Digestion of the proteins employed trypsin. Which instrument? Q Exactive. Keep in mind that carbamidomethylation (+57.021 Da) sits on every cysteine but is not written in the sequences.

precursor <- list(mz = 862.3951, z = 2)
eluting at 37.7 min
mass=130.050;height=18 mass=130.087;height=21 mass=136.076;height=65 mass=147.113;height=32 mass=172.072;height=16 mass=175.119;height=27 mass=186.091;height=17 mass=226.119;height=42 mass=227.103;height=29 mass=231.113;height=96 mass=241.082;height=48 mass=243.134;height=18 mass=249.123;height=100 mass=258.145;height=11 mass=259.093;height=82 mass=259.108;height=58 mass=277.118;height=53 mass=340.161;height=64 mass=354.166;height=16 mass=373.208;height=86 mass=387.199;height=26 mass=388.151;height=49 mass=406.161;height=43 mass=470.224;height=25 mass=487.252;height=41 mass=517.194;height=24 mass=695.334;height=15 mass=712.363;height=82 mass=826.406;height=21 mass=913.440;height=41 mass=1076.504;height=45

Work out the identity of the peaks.
147.113 = y1+, 373.208 = y3+, 487.252 = y4+, 712.363 = y6+, 826.406 = y7+, 913.440 = y8+, 1076.504 = y9+, 277.118 = b2+, 406.161 = b3+, 130.087 = y1-NH3+, 258.145 = y2-H2O+, 470.224 = y4-NH3+, 695.334 = y6-NH3+, 259.108 = b2-H2O+, 388.151 = b3-H2O+, 517.194 = b4-H2O+, 249.123 = a2+, 226.119 = PQ internal, 227.103 = PE internal, 241.082 = EE-H2O internal, 243.134 = EL internal, 259.093 = EE internal, 340.161 = NPQ internal, 136.076 = Y immonium

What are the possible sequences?
EFEELYSNPQNPEK (prob. 0.99)

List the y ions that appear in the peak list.
y1, y3, y4, y6, y7, y8 and y9.

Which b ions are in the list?
b2 and b3.

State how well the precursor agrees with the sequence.
The calculated m/z comes out at 862.3941, for an error of +1.1 ppm.